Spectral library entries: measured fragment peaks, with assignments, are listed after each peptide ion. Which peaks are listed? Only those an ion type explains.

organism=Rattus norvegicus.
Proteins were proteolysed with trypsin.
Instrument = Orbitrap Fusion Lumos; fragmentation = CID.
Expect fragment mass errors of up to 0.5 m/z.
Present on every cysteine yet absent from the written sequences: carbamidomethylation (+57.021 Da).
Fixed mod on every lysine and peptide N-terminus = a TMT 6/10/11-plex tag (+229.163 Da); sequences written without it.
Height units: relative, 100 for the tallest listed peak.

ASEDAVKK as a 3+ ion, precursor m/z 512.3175
301.20(3) "b1"
376.22(5) "y1"
416.90(4) "y3 2+"
452.40(100) "y4 2+"
506.32(12) "precursor-H2O 3+"
580.47(6) "b7 2+"
617.98(9) "y7 2+"
632.25(40) "b4"
633.27(8) "b4 iso1"
802.39(2) "b6"
Est. probability: 0.99

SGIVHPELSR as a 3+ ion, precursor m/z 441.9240
301.25(54) "y5 2+"
362.30(52) "b5 2+"
369.78(11) "y6 2+"
375.19(10) "y3"
419.30(3) "y7 2+"
435.90(19) "precursor-H2O 3+"
487.27(13) "b3"
488.23(2) "b3 iso1"
504.23(10) "y4"
505.20(1) "y4 iso1"
531.79(3) "b8 2+"
575.43(4) "b9 2+"
586.30(74) "b4"
587.32(11) "b4 iso1"
601.30(100) "y5"
602.30(20) "y5 iso1"
723.35(20) "b5"
724.39(6) "b5 iso1"
738.36(3) "y6"
Est. probability: 0.99

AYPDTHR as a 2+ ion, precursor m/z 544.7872
175.13(8) "y1"
301.13(5) "b1"
396.11(3) "y3-NH3"
413.17(78) "y3"
414.14(3) "y3 iso1"
464.28(13) "b2"
528.25(5) "y4"
535.79(39) "precursor-H2O 2+"
625.20(6) "y5"
676.30(100) "b4"
677.44(2) "b4 iso1"
777.33(4) "b5"
788.36(6) "y6"
886.38(3) "a6"
914.34(16) "b6"
915.17(2) "b6 iso1"
Est. probability: 0.99

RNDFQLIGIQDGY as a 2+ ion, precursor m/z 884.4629
464.18(4) "y4-H2O"
482.16(3) "y4"
558.91(5) "b7 2+"
587.29(7) "a3"
615.30(19) "b3"
643.86(9) "b9 2+"
652.29(5) "y6"
707.87(12) "b10 2+"
745.31(2) "b4-NH3"
762.44(4) "b4"
765.44(100) "y7"
793.86(10) "b12 2+"
875.69(15) "precursor-H2O 2+"
890.47(4) "b5"
1003.58(9) "b6"
1088.74(5) "a7"
1099.65(4) "b7-NH3"
1116.67(27) "b7"
1117.51(2) "b7 iso1"
1153.70(5) "y10"
1173.73(4) "b8"
1258.73(4) "a9"
1286.78(10) "b9"
Est. probability: 0.99

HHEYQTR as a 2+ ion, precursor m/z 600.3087
367.23(23) "b1"
504.16(16) "b2"
567.25(31) "y4"
591.27(100) "precursor-H2O 2+"
633.30(16) "b3"
796.41(4) "b4"
833.33(47) "y6"
924.44(14) "b5"
1025.40(11) "b6"
Est. probability: 0.99